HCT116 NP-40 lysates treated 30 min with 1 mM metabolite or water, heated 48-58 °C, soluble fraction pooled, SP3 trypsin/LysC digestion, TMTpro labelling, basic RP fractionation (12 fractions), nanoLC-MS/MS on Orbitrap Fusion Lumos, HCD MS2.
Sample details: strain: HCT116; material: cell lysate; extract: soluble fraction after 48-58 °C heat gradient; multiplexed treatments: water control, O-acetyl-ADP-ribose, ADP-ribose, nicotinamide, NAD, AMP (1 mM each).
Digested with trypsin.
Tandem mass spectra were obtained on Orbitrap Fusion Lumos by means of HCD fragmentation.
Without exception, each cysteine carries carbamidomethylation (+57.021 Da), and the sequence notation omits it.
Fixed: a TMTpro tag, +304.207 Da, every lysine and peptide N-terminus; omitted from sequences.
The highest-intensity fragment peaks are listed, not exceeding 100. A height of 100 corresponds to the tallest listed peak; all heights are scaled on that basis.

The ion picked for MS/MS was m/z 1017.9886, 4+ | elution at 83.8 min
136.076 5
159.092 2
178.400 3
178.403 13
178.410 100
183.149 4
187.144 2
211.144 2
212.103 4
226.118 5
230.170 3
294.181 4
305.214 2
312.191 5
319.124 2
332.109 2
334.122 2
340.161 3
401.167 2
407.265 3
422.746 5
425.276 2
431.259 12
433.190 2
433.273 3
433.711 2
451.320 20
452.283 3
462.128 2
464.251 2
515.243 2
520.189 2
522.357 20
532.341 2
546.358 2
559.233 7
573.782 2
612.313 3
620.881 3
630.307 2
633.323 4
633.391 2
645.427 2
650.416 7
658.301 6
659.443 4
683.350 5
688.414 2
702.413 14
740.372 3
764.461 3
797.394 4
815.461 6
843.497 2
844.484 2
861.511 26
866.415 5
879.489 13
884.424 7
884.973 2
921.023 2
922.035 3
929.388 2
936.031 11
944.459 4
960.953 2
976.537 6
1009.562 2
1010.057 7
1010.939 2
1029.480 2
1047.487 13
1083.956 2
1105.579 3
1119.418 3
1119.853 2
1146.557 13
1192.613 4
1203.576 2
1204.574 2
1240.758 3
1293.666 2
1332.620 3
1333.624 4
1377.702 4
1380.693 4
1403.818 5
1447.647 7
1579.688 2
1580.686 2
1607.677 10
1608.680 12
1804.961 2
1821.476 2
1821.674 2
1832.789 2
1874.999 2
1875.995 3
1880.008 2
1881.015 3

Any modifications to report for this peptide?
Yes, namely oxidation on M16.

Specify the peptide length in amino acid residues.
Its length is 31 residues.

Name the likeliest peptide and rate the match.
FCAGGSYVGEDCPQWM[Oxidation]VPITISTSEDPNQAK [firm, 99%]

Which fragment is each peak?
| m/z | ion |
|---|---|
| 861.511 | y5 |
| 451.320 | y1 |
| 522.357 | y2 |
| 1146.557 | b8 |
| 1047.487 | b7 |
| 1608.680 | b12 iso1 |
| 431.259 | y5++ |
| 1607.677 | b12 |
| 650.416 | y3 |
| 884.424 | b6 |
| 1447.647 | b11 |
| 559.233 | PQWM[Oxidation] internal |
| 976.537 | y6 |
| 658.301 | PQWM[Oxidation]V internal |
| 136.076 | immonium Y |
| 866.415 | b6-H2O |
| 422.746 | y5-NH3++ |
| 312.191 | PIT internal |
| 683.350 | b3 |
| 1380.693 | y10 |
| 1192.613 | y8 |
| 294.181 | PIT-H2O internal |
| 797.394 | b5 |
| 1333.624 | b10 iso1 |
| 1332.620 | b10 |
| 452.283 | b1 |
| 340.161 | PNQ internal |
| 764.461 | y4 |
| 1105.579 | y7 |
| 612.313 | b2 |
| 740.372 | b4 |
| 425.276 | PITI internal |
| 633.391 | y3-NH3 |
| 1580.686 | a12 iso1 |
| 332.109 | SED internal |
| 433.190 | WM[Oxidation]V internal |
| 1029.480 | b7-H2O |
| 1832.789 | b14 |
| 159.092 | immonium W |
| 1804.961 | y14 |
| 305.214 | cleaved tag |
| 844.484 | y5-NH3 |
| 401.167 | VGED internal |
| 462.128 | GEDC internal |
| 1293.666 | y9 |
| 1204.574 | b9 iso1 |
| 1579.688 | a12 |
| 1203.576 | b9 |

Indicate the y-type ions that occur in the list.
y1, y2, y3, y4, y5, y6, y7, y8, y9, y10 and y14.

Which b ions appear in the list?
b1, b2, b3, b4, b5, b6, b7, b8, b9, b10, b11, b12 and b14.